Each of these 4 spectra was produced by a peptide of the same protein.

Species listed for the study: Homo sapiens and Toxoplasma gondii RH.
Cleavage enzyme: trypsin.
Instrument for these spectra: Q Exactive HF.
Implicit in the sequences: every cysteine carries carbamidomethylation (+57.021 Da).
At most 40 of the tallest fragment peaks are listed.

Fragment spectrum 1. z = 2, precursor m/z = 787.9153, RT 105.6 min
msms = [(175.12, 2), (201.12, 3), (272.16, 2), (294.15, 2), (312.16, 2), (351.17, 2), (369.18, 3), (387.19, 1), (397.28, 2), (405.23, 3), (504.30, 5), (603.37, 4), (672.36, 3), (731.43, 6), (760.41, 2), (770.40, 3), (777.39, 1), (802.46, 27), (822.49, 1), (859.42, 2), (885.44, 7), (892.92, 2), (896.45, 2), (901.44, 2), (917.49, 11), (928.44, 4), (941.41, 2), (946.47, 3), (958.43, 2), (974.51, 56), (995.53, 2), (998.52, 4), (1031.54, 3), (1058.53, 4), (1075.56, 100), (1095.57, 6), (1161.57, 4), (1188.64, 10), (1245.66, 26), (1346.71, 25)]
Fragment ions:
y1	175.12
y3	405.23
y4	504.30
y5	603.37
y6	731.43
y7	802.46
y8	917.49
y9	974.51
y10	1075.56
y11	1188.64
y12	1245.66
y13	1346.71
b4	387.19
y10-NH3	1058.53
b3-H2O	312.16
b4-H2O	369.18
a2	201.12
internal TGL	272.16
Suggested sequence: EVTGLTGDAQVVVMR - 99%

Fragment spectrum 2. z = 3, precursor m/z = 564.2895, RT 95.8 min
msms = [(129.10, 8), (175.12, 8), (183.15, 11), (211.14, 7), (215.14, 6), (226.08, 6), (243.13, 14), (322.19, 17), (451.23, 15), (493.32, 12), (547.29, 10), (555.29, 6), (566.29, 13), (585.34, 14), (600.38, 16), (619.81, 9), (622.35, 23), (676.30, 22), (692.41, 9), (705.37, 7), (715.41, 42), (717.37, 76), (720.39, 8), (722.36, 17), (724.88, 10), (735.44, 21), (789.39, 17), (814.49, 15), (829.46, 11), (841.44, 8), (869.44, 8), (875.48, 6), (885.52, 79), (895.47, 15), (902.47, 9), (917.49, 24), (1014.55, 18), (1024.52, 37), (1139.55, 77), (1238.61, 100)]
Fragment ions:
y4	493.32
y5	622.35
y6	735.44
y7	895.47
y8	1024.52
y9	1139.55
y10	1238.61
y10^2+	619.81
y12^2+	724.88
y1-H2O	129.10
b2-NH3	226.08
Suggested sequence: NQPIVDECIEAFKK - 99%

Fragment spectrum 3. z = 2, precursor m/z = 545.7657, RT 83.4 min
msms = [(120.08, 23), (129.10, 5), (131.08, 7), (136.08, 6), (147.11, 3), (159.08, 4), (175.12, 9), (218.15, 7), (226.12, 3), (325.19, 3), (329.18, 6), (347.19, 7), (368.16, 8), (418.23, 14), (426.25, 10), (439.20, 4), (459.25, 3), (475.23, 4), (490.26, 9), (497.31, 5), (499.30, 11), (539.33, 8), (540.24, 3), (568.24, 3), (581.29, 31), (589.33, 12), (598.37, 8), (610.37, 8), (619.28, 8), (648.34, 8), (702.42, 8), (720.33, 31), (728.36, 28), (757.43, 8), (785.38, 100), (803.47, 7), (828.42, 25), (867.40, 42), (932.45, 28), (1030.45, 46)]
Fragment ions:
y1	147.11
y2	218.15
y3	347.19
y4	418.23
y5	581.29
y6	728.36
y7	785.38
y8	932.45
b2	159.08
y1-H2O	129.10
y3-H2O	329.18
a2	131.08
internal GFY	368.16
internal GFYA	439.20
immonium F	120.08
immonium Y	136.08
Suggested sequence: SAFGFYAEAK - 99%
Probable co-eluting peptide: VSASEEYFTCFHR, charge 3, m/z 544.91; its peaks: y1 175.12, y3 459.25, y4 619.28, y5 720.33, y6 867.40, y7 1030.45

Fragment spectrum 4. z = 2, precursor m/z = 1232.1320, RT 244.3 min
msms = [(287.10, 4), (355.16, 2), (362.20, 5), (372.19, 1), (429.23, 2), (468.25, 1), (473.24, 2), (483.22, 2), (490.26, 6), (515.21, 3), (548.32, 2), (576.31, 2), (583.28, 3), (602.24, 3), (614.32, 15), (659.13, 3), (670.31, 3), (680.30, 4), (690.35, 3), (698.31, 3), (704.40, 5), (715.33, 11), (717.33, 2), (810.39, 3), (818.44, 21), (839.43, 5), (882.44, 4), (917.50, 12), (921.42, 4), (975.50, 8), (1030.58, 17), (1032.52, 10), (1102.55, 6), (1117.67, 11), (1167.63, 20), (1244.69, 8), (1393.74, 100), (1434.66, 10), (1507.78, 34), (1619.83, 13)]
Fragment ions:
y4	362.20
y5	490.26
y7	704.40
y8	818.44
y9	917.50
y10	1030.58
y11	1167.63
y13	1393.74
y14	1507.78
y19^2+	1032.52
b3	287.10
b5	515.21
b6	602.24
b7	715.33
b13^2+	717.33
y5-NH3	473.24
b7-NH3	698.31
b8-H2O	810.39
internal IDSL	429.23
internal PEHLV	576.31
internal PEHLVN	690.35
Suggested sequence: GNDIDSLLQNPEHLVNTLQGSAK - 99%

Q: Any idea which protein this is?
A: peptidylprolyl isomerase (BN1205_099250, B6K996, Toxoplasma gondii).

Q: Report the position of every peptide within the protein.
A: SAFGFYAEAK (150-159), GNDIDSLLQNPEHLVNTLQGSAK (410-432), EVTGLTGDAQVVVMR (459-473), NQPIVDECIEAFKK (550-563).

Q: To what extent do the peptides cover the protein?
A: 62 out of 580 residues (11%).